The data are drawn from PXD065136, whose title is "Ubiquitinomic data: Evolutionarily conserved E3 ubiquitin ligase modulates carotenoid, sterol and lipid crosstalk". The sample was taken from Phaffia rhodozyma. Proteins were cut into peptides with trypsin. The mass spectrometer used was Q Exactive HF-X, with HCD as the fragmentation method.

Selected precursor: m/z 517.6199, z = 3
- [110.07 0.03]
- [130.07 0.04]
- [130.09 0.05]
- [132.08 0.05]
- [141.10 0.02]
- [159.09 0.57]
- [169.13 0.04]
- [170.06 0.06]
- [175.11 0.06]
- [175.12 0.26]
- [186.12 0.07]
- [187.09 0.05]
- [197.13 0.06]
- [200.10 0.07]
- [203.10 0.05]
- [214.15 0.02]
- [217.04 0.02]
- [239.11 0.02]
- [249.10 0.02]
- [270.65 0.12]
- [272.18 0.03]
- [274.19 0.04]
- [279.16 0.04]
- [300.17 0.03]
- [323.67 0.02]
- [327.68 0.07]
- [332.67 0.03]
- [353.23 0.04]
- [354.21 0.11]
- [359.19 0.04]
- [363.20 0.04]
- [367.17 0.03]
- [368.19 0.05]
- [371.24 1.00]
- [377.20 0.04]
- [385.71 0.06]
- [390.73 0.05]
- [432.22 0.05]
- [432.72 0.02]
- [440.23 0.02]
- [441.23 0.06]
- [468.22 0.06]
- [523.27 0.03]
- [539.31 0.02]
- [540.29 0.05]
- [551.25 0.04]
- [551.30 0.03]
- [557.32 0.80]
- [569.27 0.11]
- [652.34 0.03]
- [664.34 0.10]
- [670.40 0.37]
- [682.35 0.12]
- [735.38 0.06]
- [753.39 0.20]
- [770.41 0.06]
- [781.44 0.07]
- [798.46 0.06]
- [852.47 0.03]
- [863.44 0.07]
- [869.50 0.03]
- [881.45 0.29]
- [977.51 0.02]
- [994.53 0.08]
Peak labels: 175.12: y1 +R; 274.19: y2 +V; 371.24: y3 +P; 186.12: y3 2+; 557.32: y4 +W; 279.16: y4 2+; 670.40: y5 +I; 798.46: y6 +Q; 869.50: y7 +A; 203.10: b2 +TT; 468.22: b4 +QH; 569.27: b5 +T; 682.35: b6 +L; 753.39: b7 +A; 377.20: b7 2+; 881.45: b8 +Q; 441.23: b8 2+; 994.53: b9 +I; 353.23: y3-H2O; 354.21: y3-NH3; 539.31: y4-H2O; 540.29: y4-NH3; 270.65: y4-NH3 2+; 781.44: y6-NH3; 852.47: y7-NH3; 551.25: b5-H2O; 664.34: b6-H2O; 332.67: b6-H2O 2+; 735.38: b7-H2O; 368.19: b7-H2O 2+; 863.44: b8-H2O; 432.22: b8-H2O 2+; 432.72: b8-NH3 2+; 977.51: b9-NH3; 175.11: a2; 440.23: a4; 169.13: internal-PV-CO; 197.13: internal-PV; 200.10: internal-AQ; 239.11: internal-HT; 272.18: internal-IW-CO; 300.17: internal-IW; 367.17: internal-TQH; 110.07: Imm-H; 159.09: Imm-W
Proposed sequence: TTQHTLAQIWPVR (confident, 99%)
Mass error: +0.9 ppm | Matched intensity: 88% | Cleavages seen: 10 of 12 | Taxon: Phaffia rhodozyma | Observed mass: 1549.838 Da